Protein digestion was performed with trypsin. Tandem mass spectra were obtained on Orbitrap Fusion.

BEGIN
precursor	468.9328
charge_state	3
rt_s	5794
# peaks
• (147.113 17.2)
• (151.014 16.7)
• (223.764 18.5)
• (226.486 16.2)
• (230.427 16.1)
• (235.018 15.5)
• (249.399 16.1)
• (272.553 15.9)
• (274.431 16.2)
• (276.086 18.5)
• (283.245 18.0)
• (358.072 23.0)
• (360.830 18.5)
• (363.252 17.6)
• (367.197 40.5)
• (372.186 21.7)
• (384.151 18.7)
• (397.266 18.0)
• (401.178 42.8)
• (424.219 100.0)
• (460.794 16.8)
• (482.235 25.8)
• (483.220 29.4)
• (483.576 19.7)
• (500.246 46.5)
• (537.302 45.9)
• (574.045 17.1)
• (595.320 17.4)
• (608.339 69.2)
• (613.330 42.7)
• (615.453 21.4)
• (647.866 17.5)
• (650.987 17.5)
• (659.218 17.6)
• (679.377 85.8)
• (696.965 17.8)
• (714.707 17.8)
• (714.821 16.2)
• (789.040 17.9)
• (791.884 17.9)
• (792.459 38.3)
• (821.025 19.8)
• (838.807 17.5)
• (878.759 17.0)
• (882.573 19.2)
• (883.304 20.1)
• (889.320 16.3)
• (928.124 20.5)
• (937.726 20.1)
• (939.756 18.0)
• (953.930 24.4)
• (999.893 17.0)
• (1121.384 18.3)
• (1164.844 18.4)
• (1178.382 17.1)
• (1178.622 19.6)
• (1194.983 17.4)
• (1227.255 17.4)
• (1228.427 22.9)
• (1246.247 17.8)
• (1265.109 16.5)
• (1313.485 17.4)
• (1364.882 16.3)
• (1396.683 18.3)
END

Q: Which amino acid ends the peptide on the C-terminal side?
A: Lysine (K).

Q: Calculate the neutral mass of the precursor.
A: A neutral mass of 1403.777 Da follows from (m/z − 1.00728) × 3.

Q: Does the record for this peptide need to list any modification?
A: No, none.

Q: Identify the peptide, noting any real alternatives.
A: QSNAVLLAAIGGYK (prob. 99%)

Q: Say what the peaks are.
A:
424.219: y4
679.377: y7
608.339: y6
500.246: b5
537.302: y5
401.178: b4
613.330: b6
367.197: y3
792.459: y8
483.220: b5-17
482.235: b5-18
372.186: internal-SNAV
384.151: b4-17
595.320: b6-18
147.113: y1

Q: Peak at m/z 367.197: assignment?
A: The identity of the m/z 367.197 peak is y3: the last 3 residues (GYK), charge 1+.

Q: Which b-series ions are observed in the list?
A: b4, b5 and b6.

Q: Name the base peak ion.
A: The ion observed at m/z 424.219 is y4. It represents the last 4 residues (GGYK), charge 1+.

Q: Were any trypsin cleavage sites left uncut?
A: No site was missed.